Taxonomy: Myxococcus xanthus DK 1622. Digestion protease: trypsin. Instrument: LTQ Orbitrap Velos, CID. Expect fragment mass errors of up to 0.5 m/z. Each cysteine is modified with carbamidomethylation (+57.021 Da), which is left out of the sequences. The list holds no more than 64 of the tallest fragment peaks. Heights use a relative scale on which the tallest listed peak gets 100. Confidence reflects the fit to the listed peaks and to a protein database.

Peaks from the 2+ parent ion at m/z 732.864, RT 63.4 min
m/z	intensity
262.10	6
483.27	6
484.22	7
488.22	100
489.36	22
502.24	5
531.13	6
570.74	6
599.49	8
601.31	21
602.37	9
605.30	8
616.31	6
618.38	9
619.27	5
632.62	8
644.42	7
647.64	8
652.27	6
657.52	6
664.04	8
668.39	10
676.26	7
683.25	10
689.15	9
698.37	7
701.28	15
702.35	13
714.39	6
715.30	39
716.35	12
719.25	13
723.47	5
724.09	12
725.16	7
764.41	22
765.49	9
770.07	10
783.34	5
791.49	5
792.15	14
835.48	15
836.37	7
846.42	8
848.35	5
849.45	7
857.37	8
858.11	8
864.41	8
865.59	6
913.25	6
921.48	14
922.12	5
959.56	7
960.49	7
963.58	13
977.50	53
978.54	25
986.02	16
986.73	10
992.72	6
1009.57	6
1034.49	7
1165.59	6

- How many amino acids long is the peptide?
  13 residues long.

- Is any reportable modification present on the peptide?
  No reportable modification.

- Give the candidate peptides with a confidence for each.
  * EAVMAQAYIPESR 99%

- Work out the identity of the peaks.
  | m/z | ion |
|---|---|
| 262.10 | y2 |
| 488.22 | y4 |
| 601.31 | y5 |
| 764.41 | y6 |
| 835.48 | y7 |
| 963.58 | y8 |
| 1034.49 | y9 |
| 1165.59 | y10 |
| 668.39 | y12 2+ |
| 502.24 | b5 |
| 701.28 | b7 |
| 864.41 | b8 |
| 977.50 | b9 |
| 484.22 | b5-H2O |
| 683.25 | b7-H2O |
| 846.42 | b8-H2O |
| 959.56 | b9-H2O |
| 960.49 | b9-NH3 |
| 724.09 | p-H2O 2+ |
| 489.36 | y4 M+1 |
| 602.37 | y5 M+1 |
| 765.49 | y6 M+1 |
| 978.54 | b9 M+1 |

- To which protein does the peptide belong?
  Glutathione synthetase (gshB, Q1DGC3), residues 197 to 209.

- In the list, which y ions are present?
  y2, y4, y5, y6, y7, y8, y9, y10 and y12.

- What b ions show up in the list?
  b5, b7, b8 and b9.